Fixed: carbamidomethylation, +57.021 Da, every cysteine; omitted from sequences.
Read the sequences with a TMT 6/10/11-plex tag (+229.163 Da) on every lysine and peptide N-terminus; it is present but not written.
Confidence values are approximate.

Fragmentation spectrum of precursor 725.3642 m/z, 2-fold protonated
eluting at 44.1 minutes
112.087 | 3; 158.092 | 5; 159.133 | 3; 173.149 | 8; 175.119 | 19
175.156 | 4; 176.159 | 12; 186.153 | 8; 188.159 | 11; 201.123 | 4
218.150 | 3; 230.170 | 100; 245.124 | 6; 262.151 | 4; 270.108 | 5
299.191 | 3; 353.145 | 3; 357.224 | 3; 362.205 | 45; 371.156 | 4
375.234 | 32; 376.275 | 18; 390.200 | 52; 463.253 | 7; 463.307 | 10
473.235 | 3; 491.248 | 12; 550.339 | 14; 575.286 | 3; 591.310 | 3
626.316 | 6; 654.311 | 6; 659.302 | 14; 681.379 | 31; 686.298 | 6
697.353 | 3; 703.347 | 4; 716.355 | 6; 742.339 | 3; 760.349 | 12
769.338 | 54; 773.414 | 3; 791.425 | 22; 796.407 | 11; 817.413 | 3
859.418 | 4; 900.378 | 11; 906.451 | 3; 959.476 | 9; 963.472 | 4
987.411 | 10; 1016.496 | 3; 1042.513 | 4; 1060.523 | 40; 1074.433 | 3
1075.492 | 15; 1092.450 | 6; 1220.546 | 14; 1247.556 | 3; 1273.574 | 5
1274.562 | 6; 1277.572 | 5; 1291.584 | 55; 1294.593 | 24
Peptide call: CPGDTVTDISR (secure)
Modified residues: only the fixed ones; Molecular formula: C56[13C]4H101N16[15N]O22S; Backbone bonds with an ion: 9 of 10; Neutral mass: 1448.714 Da; Order not fixed by the main ion series: T7-D8
Interpreted peaks: 230.170 is whole tag | 390.200 is b1 | 362.205 is a1 | 1060.523 is y10 | 375.234 is y3 | 791.425 is y7 | 175.119 is y1 | 1075.492 is b8 | 659.302 is b4 | 760.349 is b5 | 716.355 is prec-H2O++ | 245.124 is y2-NH3 | 270.108 is internal PGD | 158.092 is y1-NH3 | 371.156 is internal PGDT | 859.418 is b6 | 262.151 is y2 | 1042.513 is y10-H2O | 963.472 is y9 | 112.087 is Imm-R-NH3 | 473.235 is y4-NH3 | 742.339 is b5-H2O | 591.310 is y5 | 357.224 is y3-H2O | 773.414 is y7-H2O | 906.451 is y8

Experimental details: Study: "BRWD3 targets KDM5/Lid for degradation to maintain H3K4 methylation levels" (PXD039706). In terms of species, the sample is from Drosophila melanogaster. Sample details: material: embryos; time: 18-24 h after egg laying; extract: anti-HA immunoprecipitation; mixed conditions: BRWD3-HA IP and Oregon-R control IP, 3 replicates each. The peptides come from proteins digested with trypsin. Mass spectrometer Orbitrap Fusion, fragmentation HCD.